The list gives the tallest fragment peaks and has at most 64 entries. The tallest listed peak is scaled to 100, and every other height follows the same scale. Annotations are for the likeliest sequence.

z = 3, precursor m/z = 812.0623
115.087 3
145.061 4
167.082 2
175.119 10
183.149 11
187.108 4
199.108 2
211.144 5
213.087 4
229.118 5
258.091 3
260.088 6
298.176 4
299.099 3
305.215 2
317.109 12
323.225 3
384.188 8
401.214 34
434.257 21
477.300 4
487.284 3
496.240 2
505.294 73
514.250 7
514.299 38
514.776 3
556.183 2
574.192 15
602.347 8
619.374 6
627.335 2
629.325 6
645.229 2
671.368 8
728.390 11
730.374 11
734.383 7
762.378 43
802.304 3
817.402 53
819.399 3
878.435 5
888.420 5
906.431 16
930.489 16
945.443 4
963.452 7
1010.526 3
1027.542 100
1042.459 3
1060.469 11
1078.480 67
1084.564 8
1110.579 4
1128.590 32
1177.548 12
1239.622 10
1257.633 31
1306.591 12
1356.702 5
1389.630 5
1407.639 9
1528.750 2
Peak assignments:
mz,ion
175.119,y1
401.214,y3
514.299,y4
629.325,y5
730.374,y6
817.402,y7
930.489,y8
1027.542,y9
1128.590,y10
1257.633,y11
1356.702,y12
1528.750,y14
434.257,b1
505.294,b2
602.347,b3
762.378,b4
819.399,b5
906.431,b6
963.452,b7
1078.480,b8
1177.548,b9
1306.591,b10
1407.639,b11
384.188,y3-NH3
1110.579,y10-H2O
1239.622,y11-H2O
487.284,b2-H2O
888.420,b6-H2O
945.443,b7-H2O
1060.469,b8-H2O
1389.630,b11-H2O
477.300,a2
734.383,a4
878.435,a6
145.061,int GS
183.149,int PL-CO
199.108,int TP
211.144,int PL
229.118,int VE
258.091,int PC(+57.02)
260.088,int SGD
298.176,int PLS
317.109,int GSGD
514.250,int PLSTD
574.192,int PC(+57.02)GSGD
627.335,int PLSTDI
305.215,whole tag
Likeliest peptide: (+304.21)-EAPC(+57.02)GSGDVETPLSTDIPER, almost certain, 99%
Molecular formula: C95[13C]7H165N25[15N]2O39S; Calculated monoisotopic mass: 2433.1654 Da; Error: -0.1 ppm; Share of listed intensity explained: 91%; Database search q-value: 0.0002; Precursor neutral mass: 2433.165 Da; Order taken from the database: P18-E19

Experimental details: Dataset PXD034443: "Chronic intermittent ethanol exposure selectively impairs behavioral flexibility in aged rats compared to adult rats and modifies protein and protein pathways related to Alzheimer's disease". organism=Rattus norvegicus. Conditions of this sample: material: hippocampus; time: aged (70 weeks old at start); tmt mix: ethanol gavage and water gavage rats; fraction: 4. The proteins underwent trypsin digestion. Which instrument? Q Exactive HF.